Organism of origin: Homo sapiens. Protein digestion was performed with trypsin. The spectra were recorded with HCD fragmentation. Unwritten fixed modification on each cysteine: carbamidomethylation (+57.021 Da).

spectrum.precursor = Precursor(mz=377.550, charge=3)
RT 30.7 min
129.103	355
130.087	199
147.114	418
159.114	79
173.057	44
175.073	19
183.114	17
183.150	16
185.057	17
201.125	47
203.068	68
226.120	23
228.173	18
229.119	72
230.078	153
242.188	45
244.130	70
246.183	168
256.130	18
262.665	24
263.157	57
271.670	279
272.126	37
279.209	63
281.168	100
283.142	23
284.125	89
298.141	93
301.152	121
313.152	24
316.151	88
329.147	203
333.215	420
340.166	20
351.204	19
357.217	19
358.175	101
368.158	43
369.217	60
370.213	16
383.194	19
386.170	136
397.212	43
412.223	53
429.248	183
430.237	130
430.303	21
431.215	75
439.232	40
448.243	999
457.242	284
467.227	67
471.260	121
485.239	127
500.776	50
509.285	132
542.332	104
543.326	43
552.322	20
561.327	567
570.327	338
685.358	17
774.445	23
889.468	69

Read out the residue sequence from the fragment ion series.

The precursor m/z of 377.550 at charge 3+ translates to a neutral mass of 1129.628 Da.

Take water plus a proton (19.018) as the start and read the y series from the C-terminus:
y1 147.114: +128.096 = K
y2 246.183: +99.069 = V
y3 333.215: +87.032 = S
y4 448.243: +115.028 = D
y5 561.327: +113.084 = L/I
y 774.445: +213.118 = a gap (could be G + R, or N + V, in either order)
y 889.468: +115.023 = D
Step from the last y ion to MH+: 241.17 = a gap (could be K + L/I, in either order)

Beginning at a proton (1.007), read the b ions from the N-terminus:
b2 242.188: +241.181 = a gap (could be K + L/I, in either order)
b3 357.217: +115.029 = D
b 471.260: +114.043 = tentatively N, or G + G
b 570.327: +99.067 = V

The steps fix (241.181 Da)D(114.043 Da)VLDSVK, where a mass stands for residues that they leave open. L = Leu or Ile.

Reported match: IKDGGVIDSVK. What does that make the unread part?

IK accounts for the 241.181 gap (calc. 241.179).
GG accounts for the 114.043 gap (calc. 114.043).
Total: 1129.634 Da calculated, 1129.628 Da from the precursor.

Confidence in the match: 90%
Peak annotations: 448.243 is y4+, 561.327 is y5+, 333.215 is y3+, 147.114 is y1+, 129.103 is y1-H2O+, 570.327 is b6+, 329.147 is internal-DGGV, 130.087 is y1-NH3+, 246.183 is y2+, 230.078 is internal-DGG, 509.285 is y10++, 430.237 is y4-H2O+, 301.152 is internal-KDG, 471.260 is b5+, 542.332 is a6+, 358.175 is internal-KDGG, 281.168 is y5++, 298.141 is internal-IDS-H2O, 316.151 is internal-IDS, 431.215 is y4-NH3+, 229.119 is internal-ID, 244.130 is internal-KD, 889.468 is y9+, 203.068 is internal-DS, 500.776 is y10-NH3++, 201.125 is internal-ID-CO, 242.188 is b2+, 173.057 is internal-DG, 397.212 is b4-NH3+, 774.445 is y8+, 552.322 is b6-H2O+, 175.073 is internal-DS-CO, 357.217 is b3+, 228.173 is y2-H2O+, 185.057 is internal-DS-H2O